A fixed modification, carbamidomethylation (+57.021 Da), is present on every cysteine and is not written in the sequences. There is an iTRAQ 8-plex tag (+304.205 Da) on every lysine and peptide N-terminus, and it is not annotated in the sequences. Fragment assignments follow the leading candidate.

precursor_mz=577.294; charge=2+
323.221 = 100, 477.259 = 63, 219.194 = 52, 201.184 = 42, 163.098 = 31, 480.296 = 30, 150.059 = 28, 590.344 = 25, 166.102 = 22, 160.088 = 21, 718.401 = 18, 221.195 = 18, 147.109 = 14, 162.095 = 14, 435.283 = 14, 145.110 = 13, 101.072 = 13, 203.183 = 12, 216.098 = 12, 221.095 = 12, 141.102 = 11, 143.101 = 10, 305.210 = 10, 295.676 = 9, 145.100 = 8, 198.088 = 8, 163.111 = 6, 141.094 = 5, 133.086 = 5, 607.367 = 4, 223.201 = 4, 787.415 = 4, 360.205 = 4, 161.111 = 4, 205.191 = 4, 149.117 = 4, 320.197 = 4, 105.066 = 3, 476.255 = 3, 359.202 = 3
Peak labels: 150.059 = y1 +M, 221.095 = y2 +A, 477.259 = b2 +GD, 590.344 = b3 +L, 718.401 = b4 +Q, 787.415 = b5-18, 101.072 = imm(Q), 305.210 = cleaved tag
Call: GDLQSQAM (very strong, 98%)
Mods: only the fixed ones | Elemental formula: C40[13C]7H80N13[15N]O17S | Calculated monoisotopic mass: 1152.5752 Da | Share of listed intensity explained: 26% | Backbone bonds with an ion: 5 of 7 | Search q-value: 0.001 | Protein: Collagen alpha-1(XIV) chain (COL14A1, Q05707) | Residues: 1608-1615 | Measured neutral mass: 1152.573 Da | Specificity: one end was not made by the enzyme

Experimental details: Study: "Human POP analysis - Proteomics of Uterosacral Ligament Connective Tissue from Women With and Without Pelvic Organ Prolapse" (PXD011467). Source species: Homo sapiens. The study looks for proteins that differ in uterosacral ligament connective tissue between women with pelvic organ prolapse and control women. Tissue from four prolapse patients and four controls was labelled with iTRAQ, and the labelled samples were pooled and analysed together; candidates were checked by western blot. Sample conditions: material: uterosacral ligament connective tissue. The protease used was trypsin. Acquisition was done on Q Exactive.